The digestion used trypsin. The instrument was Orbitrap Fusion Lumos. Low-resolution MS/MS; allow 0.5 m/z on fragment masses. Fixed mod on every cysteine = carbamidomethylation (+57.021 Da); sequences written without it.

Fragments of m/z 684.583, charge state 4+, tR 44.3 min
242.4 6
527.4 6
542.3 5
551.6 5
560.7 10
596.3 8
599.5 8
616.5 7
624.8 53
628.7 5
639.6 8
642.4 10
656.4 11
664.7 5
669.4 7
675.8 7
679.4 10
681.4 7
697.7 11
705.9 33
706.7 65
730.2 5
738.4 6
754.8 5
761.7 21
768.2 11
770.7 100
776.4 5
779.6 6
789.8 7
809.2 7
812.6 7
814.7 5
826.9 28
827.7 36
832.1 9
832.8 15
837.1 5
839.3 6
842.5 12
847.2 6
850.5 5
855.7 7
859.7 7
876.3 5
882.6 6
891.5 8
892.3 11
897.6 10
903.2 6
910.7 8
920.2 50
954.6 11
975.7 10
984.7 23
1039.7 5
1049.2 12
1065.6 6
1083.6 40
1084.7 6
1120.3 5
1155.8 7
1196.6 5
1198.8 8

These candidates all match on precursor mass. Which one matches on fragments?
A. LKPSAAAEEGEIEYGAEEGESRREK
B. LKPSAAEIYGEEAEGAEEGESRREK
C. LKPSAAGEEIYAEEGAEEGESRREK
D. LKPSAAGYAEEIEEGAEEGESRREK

Best fit: A
How many b and y ions match? 25 for A, 13 for B, 12 for C and 12 for D.

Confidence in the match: high
Peaks accounted for:
770.7	y13 2+
920.2	y16 2+
1083.6	b11
705.9	y12 2+
826.9	y14 2+
984.7	y17 2+
1049.2	y18 2+
954.6	b10
560.7	y9 2+
975.7	y17-H2O 2+
897.6	b9
639.6	b7
891.5	y15 2+
1155.8	y21 2+
242.4	b2
1120.3	y20 2+
1196.6	b12